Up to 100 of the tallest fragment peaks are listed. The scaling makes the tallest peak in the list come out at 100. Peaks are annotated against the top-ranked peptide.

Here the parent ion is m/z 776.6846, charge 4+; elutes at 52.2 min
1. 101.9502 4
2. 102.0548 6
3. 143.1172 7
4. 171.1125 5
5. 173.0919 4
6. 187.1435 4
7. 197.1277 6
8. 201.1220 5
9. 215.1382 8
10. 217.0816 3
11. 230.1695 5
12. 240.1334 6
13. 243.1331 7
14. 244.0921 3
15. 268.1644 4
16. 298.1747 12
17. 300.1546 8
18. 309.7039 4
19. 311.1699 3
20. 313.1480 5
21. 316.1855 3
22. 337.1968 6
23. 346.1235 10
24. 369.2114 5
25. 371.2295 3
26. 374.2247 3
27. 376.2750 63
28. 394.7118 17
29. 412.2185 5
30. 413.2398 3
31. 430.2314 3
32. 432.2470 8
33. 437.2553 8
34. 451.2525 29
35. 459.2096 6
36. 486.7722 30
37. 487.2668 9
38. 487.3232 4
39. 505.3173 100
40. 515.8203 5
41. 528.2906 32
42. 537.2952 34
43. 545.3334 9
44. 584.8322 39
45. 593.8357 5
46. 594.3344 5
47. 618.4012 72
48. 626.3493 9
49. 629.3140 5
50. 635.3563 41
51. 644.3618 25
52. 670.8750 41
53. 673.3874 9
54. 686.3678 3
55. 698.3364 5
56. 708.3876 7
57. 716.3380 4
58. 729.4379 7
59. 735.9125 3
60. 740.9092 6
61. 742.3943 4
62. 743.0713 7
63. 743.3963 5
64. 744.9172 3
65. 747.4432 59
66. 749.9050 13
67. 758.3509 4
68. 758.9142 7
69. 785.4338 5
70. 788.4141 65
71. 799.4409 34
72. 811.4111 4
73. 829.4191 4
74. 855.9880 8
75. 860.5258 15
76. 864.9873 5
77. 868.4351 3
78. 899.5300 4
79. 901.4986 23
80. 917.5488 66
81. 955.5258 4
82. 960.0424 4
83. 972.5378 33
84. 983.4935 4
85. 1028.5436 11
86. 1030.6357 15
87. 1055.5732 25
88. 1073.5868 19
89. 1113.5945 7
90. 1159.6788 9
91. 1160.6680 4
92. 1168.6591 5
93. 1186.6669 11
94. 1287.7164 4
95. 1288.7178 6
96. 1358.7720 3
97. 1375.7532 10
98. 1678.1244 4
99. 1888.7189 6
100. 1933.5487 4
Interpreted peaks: 376.2750 (y1 +K[TMT6plex]), 505.3173 (y2 +E), 618.4012 (y3 +L), 309.7039 (y3^2+), 747.4432 (y4 +E), 374.2247 (y4^2+), 860.5258 (y5 +L), 917.5488 (y6 +G), 1030.6357 (y7 +I), 515.8203 (y7^2+), 1159.6788 (y8 +E), 1288.7178 (y9 +E), 1375.7532 (y10 +S), 744.9172 (y11^2+ +I), 432.2470 (b2 +[TMT6plex]-AM), 545.3334 (b3 +L), 673.3874 (b4 +Q), 788.4141 (b5 +D), 901.4986 (b6 +I), 972.5378 (b7 +A), 1073.5868 (b8 +T), 1186.6669 (b9 +L), 1287.7164 (b10 +T), 729.4379 (y4-18), 899.5300 (y6-18), 735.9125 (y11-18^2+), 1055.5732 (b8-18), 1168.6591 (b9-18), 143.1172 (int(IG-28)), 171.1125 (int(IG)), 173.0919 (int(AT)), 187.1435 (int(TL-28)), 197.1277 (int(TL-18)), 201.1220 (int(TV)), 215.1382 (int(TL)), 217.0816 (int(SE)), 243.1331 (int(EI)), 244.0921 (int(QD)), 298.1747 (int(TLT-18)), 300.1546 (int(DIA)), 316.1855 (int(TLT)), 346.1235 (int(SEE)), 371.2295 (int(GTVI)), 413.2398 (int(EIGL)), 459.2096 (int(ISEE)), 102.0548 (E immonium), 230.1695 (tag ion)
Hits: {"[TMT6plex]-AMLQDIATLTAGTVISEEIGLELEK[TMT6plex]": "fairly confident, 90%"}
Elemental formula: C131[13C]8H237N29[15N]2O45S | Precursor error: -1.5 ppm | Bonds covered: 20 of 24 | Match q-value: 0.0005 | Order not fixed by the main ion series: A1-M2, A11-V14

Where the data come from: Proteins were digested with trypsin. Fragmentation mode: HCD.